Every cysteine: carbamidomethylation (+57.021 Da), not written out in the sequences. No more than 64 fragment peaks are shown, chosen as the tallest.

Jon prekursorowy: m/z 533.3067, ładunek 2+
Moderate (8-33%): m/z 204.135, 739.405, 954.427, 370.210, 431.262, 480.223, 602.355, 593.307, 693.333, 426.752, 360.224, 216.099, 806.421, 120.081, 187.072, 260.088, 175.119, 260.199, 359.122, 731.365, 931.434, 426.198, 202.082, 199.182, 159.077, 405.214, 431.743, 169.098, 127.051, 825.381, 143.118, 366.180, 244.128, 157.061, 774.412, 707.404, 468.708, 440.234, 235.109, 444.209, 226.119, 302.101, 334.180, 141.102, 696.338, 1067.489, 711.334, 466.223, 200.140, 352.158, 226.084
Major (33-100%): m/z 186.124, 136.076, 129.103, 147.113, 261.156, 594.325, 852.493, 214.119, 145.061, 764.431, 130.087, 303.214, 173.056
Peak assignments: [(129.103, "y(1)-H2O"), (130.087, "y(1)-NH3"), (147.113, "y(1)"), (186.124, "a(2)"), (214.119, "b(2)"), (260.199, "y(2)"), (370.210, "y(6)^2"), (426.752, "y(7)^2"), (480.223, "int. IHND"), (602.355, "y(5)"), (693.333, "b(6)"), (739.405, "y(6)"), (806.421, "b(7)"), (852.493, "y(7)")]
Match: NVIHNDIIK 0.99
Modified residues: none; Error: +0.9 ppm; Bond coverage: 6 of 8; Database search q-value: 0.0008; Neutral mass: 1064.599 Da; Order not fixed by the main ion series: N1-V2, N5-D6

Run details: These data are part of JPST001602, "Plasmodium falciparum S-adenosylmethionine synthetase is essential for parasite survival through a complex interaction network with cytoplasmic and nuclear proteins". The sample: organism: Plasmodium falciparum; strain: NF54; extract: streptavidin pull-down of biotinylated proteins; method: nanoLC-MS/MS Orbitrap Exploris 480 DDA positive mode. Proteins were digested with trypsin. Fragmented by HCD.